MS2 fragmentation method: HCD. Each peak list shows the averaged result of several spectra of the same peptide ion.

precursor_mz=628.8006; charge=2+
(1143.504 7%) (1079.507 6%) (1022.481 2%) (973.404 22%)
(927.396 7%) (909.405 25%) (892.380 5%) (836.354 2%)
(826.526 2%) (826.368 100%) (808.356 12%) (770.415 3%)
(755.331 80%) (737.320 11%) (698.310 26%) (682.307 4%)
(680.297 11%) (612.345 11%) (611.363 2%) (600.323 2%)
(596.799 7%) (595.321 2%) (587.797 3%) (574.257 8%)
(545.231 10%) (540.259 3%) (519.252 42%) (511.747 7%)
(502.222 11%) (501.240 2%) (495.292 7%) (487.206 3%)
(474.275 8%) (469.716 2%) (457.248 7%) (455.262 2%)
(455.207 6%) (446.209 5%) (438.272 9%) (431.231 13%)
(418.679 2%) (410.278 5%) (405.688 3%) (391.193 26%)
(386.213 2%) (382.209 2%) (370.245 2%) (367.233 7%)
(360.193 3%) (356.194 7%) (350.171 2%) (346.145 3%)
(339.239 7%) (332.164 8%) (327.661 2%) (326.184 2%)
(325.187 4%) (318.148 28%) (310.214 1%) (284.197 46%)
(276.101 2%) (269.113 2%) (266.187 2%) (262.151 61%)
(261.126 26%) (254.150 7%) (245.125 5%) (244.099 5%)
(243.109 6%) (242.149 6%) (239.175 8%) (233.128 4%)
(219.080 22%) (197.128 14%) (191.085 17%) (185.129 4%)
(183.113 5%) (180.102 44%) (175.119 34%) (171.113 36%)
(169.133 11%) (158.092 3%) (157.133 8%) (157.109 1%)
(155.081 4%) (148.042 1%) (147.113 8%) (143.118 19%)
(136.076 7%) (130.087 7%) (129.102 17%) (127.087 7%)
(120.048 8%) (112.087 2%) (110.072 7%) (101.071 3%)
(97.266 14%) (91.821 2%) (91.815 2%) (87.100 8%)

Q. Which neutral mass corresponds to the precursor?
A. Computed: 1255.587 Da. Method: (m/z − 1.00728) × 2.

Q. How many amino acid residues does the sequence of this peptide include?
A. It contains 11 residues.

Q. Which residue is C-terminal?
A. R, arginine.

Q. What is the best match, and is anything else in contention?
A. LGLM[Oxidation]AGY[Oxidation]QESR
ID confidence: 99%

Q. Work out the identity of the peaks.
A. 826.368 -> y7; 755.331 -> y6; 262.151 -> y2; 284.197 -> b3; 519.252 -> y4; 171.113 -> b2; 175.119 -> y1; 318.148 -> internal GLM[Oxidation]; 391.193 -> y3; 261.126 -> internal LM[Oxidation]; 698.310 -> y5; 909.405 -> y8-CH4SO; 219.080 -> internal M[Oxidation]A; 973.404 -> y8; 143.118 -> a2; 191.085 -> internal M[Oxidation]A-CO; 431.231 -> b4; 808.356 -> y7-H2O; 502.222 -> y4-NH3; 737.320 -> y6-H2O; 680.297 -> y5-H2O; 438.272 -> b5-CH4SO; 332.164 -> internal LM[Oxidation]A; 1143.504 -> y10; 495.292 -> b6-CH4SO; 367.233 -> b4-CH4SO; 136.076 -> Y immonium; 596.799 -> parent-CH4SO²⁺; 1079.507 -> y10-CH4SO; 455.207 -> y8-CH4SO²⁺; 245.125 -> y2-NH3; 233.128 -> internal LM[Oxidation]-CO; 158.092 -> y1-NH3; 487.206 -> y8²⁺; 101.071 -> Q immonium; 276.101 -> internal M[Oxidation]AG; 266.187 -> b3-H2O; 501.240 -> y4-H2O; 1022.481 -> y9-CH4SO; 112.087 -> R-NH3 immonium; 157.109 -> y1-H2O

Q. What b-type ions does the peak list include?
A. b2, b3 and b4.

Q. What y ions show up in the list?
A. y1, y2, y3, y4, y5, y6, y7, y8 and y10.